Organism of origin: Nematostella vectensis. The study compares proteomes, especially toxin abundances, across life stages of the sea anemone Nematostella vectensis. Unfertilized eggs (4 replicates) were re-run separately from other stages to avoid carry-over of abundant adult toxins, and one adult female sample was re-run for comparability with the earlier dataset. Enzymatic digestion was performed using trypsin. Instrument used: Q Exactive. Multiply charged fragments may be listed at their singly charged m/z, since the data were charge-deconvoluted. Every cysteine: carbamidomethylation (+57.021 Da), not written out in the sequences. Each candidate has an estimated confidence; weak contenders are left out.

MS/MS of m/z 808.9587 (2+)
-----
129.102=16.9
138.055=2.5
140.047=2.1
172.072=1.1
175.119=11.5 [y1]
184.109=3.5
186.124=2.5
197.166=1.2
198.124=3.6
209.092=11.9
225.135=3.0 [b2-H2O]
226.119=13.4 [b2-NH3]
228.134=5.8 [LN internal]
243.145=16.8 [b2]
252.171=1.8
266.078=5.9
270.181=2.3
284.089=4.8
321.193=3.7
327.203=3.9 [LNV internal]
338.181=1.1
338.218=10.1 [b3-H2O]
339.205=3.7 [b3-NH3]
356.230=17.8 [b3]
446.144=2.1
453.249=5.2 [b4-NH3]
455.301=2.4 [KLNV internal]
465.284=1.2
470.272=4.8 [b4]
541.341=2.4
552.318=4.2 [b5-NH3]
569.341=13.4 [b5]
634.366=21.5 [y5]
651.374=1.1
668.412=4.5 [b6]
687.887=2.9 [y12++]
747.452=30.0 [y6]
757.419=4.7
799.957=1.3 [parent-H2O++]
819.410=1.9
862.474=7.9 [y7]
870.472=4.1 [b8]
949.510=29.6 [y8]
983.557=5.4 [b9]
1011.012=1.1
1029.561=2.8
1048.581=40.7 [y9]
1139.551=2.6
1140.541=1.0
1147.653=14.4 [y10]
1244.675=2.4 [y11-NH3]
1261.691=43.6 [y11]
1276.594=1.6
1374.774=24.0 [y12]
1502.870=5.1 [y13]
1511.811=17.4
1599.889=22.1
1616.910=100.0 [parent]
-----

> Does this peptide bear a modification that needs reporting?
No, none to report.

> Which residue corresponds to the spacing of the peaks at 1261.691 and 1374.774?
The gap amounts to 113.083; the matching residue is leucine or isoleucine (L/I) at residue mass 113.084.

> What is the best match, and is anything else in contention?
- NKLNVVSDIPFSKR [0.99]